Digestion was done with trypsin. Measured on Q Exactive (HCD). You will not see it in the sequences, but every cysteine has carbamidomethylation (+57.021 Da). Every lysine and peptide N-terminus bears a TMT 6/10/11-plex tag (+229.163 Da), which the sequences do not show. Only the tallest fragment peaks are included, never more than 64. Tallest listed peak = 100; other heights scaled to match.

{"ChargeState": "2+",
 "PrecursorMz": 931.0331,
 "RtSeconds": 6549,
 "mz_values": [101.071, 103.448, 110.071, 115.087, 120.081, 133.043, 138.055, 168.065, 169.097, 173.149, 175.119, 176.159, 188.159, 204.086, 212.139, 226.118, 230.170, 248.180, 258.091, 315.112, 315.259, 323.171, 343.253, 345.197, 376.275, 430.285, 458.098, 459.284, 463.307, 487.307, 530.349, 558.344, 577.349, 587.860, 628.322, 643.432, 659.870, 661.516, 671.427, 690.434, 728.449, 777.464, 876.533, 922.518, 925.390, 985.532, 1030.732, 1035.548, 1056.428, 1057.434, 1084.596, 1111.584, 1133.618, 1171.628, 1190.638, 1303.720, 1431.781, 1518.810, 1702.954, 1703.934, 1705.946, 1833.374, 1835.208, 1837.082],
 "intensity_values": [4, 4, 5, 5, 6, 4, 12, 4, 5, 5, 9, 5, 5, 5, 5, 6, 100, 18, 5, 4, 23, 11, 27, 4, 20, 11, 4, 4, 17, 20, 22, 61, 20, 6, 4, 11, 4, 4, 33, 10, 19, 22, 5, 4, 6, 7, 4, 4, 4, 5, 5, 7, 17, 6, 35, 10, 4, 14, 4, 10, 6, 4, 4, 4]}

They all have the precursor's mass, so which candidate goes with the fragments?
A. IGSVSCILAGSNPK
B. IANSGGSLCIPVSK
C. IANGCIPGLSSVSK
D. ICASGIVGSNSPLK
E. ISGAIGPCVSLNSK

E - ISGAIGPCVSLNSK. Ion matches (b and y): 4 for A, 4 for B, 4 for C, 3 for D and 20 for E.

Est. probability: 0.99
Interpreted peaks: 376.275 [y1], 463.307 [y2], 577.349 [y3], 690.434 [y4], 777.464 [y5], 876.533 [y6], 1133.618 [y8], 1190.638 [y9], 1303.720 [y10], 1431.781 [y12], 1518.810 [y13], 343.253 [b1], 430.285 [b2], 487.307 [b3], 558.344 [b4], 671.427 [b5], 728.449 [b6], 985.532 [b8], 1084.596 [b9], 1171.628 [b10], 315.259 [a1], 530.349 [a4], 643.432 [a5], 922.518 [precursor-NH3 2+], 258.091 [internal-PC], 315.112 [internal-GPC], 133.043 [immonium C(cam)], 230.170 [whole tag]